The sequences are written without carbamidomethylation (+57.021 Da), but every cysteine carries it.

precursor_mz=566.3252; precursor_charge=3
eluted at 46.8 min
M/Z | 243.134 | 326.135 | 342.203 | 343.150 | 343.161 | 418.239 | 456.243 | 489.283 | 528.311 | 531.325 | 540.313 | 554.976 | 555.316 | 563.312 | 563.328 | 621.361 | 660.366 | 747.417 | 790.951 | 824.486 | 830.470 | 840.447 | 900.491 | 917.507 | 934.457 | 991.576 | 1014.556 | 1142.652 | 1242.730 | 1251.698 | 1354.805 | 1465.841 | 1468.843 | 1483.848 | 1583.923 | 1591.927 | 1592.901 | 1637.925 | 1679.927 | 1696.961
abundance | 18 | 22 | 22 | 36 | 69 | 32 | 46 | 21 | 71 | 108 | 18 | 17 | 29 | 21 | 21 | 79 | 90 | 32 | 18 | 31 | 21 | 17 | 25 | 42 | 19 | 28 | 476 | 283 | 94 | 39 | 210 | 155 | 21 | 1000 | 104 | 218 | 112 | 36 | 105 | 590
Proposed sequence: NVELVKPSGLELKDR (near certain)
Modified residues: none
Molecular formula: C74H129N21O24
Mass error: +1.1 ppm
Matched intensity: 77%
Bond coverage: 11 of 14
Stretches of unproven order: G9-L10, K13-R15
Peak annotations: int EL (243.134), b3-NH3+ (326.135), b6++ (342.203), b3+ (343.161), y3+ (418.239), b4+ (456.243), y14+++ (528.311), y4+ (531.325), b5+ (555.316), y10-NH3++ (563.312), y11++ (621.361), y5+ (660.366), y7+ (830.470), y8+ (917.507), y9+ (1014.556), y10+ (1142.652), y12+ (1354.805), y13-H2O+ (1465.841), y13+ (1483.848), parent+ (1696.961)

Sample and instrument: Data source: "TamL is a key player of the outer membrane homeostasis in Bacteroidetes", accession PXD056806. This sample is of Flavobacterium johnsoniae origin. Experimental condition: medium: CYE medium. Proteins were proteolysed with trypsin. Measurements were performed with timsTOF Pro as the instrument.